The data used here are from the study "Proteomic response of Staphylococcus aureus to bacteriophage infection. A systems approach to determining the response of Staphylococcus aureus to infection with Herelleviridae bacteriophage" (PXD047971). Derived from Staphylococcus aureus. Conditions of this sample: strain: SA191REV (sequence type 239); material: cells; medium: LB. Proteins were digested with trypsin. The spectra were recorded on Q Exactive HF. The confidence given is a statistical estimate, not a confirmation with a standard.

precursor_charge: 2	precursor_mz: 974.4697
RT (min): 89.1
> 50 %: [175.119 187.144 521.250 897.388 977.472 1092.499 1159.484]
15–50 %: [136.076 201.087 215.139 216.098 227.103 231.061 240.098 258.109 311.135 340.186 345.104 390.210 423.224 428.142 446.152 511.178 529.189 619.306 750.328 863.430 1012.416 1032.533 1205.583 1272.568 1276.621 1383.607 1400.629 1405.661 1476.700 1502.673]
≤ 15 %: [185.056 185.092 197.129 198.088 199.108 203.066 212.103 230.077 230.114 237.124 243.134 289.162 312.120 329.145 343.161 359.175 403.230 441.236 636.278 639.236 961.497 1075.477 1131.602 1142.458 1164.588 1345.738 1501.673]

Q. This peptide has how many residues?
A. A total of 17 residues.

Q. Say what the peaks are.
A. 175.12 y1 | 403.23 y3 | 619.31 y5 | 863.43 y7 | 977.47 y8 | 1092.50 y9 | 1205.58 y10 | 1276.62 y11 | 1405.66 y12 | 1476.70 y13 | 215.14 b2 | 1075.48 y9-NH3 | 197.13 b2-H2O | 187.14 a2 | 311.14 int. EQA-H2O | 329.15 int. EQA | 343.16 int. LN[Deamidated]N | 359.18 int. NIM

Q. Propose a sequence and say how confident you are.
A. TIEQAEALN[Deamidated]NIMSELDR
Reliability: strong, 95%

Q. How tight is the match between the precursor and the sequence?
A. The calculated m/z equals 974.4700; accordingly, the error equals -0.3 ppm.

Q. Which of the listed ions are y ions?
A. y1, y3, y5, y7, y8, y9, y10, y11, y12 and y13.